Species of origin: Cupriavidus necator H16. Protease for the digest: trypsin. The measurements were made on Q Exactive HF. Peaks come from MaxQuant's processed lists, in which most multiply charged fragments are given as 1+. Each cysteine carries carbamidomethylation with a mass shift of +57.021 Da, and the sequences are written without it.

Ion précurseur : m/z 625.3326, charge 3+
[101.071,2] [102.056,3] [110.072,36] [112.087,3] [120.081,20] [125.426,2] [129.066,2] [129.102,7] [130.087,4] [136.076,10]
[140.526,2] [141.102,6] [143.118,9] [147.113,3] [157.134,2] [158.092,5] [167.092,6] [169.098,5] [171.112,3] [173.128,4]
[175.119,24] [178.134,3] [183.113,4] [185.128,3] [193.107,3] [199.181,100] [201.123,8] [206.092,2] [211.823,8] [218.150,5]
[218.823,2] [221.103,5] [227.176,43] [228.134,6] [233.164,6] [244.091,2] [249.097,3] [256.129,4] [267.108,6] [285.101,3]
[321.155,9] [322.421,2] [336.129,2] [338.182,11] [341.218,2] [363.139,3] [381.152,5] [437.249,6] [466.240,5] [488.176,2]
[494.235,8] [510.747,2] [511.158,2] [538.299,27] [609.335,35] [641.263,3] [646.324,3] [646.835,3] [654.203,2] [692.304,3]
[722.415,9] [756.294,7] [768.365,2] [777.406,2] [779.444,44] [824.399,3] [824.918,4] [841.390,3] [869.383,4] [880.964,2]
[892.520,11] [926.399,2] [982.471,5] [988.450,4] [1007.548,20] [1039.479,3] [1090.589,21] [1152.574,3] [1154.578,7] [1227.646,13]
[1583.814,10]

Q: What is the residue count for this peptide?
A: It contains 16 residues.

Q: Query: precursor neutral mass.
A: In daltons, 1872.976, from (m/z − 1.00728) × 3.

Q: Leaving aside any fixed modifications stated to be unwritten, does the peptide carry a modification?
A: Yes, report oxidation on M7.

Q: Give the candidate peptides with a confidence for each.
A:
#1 ILLNEHM[Oxidation]DIGLATVYR (prob. 99%)

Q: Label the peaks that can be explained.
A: y1 (175.12), y2 (338.18), y3 (437.25), y4 (538.30), y5 (609.34), y6 (722.42), y7 (779.44), y8 (892.52), y9 (1007.55), y10 (1154.58), y11++ (646.32), y14++ (824.40), y15++ (880.96), b2 (227.18), b8 (982.47), b10 (1152.57), y1-NH3 (158.09), y2-NH3 (321.16), y10-CH4SO (1090.59), y11-CH4SO (1227.65), y14-CH4SO (1583.81), a2 (199.18), int IG-CO (143.12), int LA-CO (157.13), int IG (171.11), int TV-CO (173.13), int TV-H2O (183.11), int LA (185.13), int TV (201.12), int LN (228.13), int NE (244.09), int EH-H2O (249.10), int EH (267.11), int HM[Oxidation] (285.10), int LLN (341.22), int NEH-H2O (363.14), int NEH (381.15), int LNEH (494.24), E immonium (102.06), H immonium (110.07), R-NH3 immonium (112.09), Y immonium (136.08)

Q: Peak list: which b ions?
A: b2, b8 and b10.

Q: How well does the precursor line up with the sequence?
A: The m/z calculates to 625.3329, so the error is -0.4 ppm.